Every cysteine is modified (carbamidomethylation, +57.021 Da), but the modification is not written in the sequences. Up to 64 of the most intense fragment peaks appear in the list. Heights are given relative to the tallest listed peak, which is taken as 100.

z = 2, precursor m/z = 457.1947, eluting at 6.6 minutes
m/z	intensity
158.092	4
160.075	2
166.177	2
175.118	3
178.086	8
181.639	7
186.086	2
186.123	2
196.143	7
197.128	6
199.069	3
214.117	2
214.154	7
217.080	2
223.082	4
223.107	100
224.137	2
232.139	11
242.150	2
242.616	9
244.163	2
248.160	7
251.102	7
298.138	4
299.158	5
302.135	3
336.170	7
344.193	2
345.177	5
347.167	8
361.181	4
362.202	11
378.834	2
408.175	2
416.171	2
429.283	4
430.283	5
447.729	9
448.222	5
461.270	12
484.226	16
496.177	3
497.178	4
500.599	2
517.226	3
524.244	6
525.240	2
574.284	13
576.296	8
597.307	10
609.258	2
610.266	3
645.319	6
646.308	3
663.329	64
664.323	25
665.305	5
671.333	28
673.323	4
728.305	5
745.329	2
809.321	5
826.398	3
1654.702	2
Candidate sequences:
#1 NAGM[Oxidation]YGER	90%
Mods: oxidation on M4 | Molecular formula: C36H56N12O14S | Calculated mass: 912.3760 Da | Precursor mass error: -1.2 ppm | Matched intensity: 5% | Bond coverage: 4 of 7 | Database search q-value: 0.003 | Protein match: Aspartate aminotransferase, cytoplasmic (AAT2, P23542) | Stretches of unproven order: N1-A2, G3-M4, G6-E7
Assignments: 175.12 y1; 361.18 y3; 524.24 y4; 728.31 y6; 186.09 b2; 158.09 a2

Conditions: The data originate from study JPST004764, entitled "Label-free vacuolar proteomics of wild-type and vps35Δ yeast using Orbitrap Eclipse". The origin of the sample is Saccharomyces cerevisiae. Proteins were subjected to digestion with trypsin. MS instrument: Orbitrap Eclipse | fragmentation: HCD.